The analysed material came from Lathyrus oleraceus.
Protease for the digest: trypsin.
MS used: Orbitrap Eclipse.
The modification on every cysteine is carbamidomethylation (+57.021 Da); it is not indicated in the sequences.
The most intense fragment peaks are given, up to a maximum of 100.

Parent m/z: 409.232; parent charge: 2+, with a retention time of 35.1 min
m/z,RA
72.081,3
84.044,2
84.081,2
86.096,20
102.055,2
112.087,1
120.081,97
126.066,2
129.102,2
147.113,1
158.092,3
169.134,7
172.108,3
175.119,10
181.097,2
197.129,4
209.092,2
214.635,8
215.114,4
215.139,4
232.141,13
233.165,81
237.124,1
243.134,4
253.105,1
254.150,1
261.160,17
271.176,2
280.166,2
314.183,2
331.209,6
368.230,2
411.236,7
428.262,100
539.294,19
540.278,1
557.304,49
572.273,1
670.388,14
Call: FLEPVGR
Conf.: very high
Modifications: none | Elemental formula: C38H60N10O10 | Bond coverage: 6 of 6 | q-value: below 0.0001 | Order not shown by the fragments: none
Marked peaks: immonium V = 72.081; immonium E-H2O = 84.044; immonium L/I = 86.096; immonium E = 102.055; immonium R-NH3 = 112.087; immonium F = 120.081; y1-NH3 = 158.092; internal-PV-CO = 169.134; y1 = 175.119; internal-PV = 197.129; y4^2+ = 214.635; y2-NH3 = 215.114; internal-LE-CO = 215.139; y2 = 232.141; a2 = 233.165; internal-LE = 243.134; internal-PVG = 254.150; b2 = 261.160; y3-NH3 = 314.183; y3 = 331.209; y4-NH3 = 411.236; y4 = 428.262; y5-H2O = 539.294; y5-NH3 = 540.278; y5 = 557.304; y6 = 670.388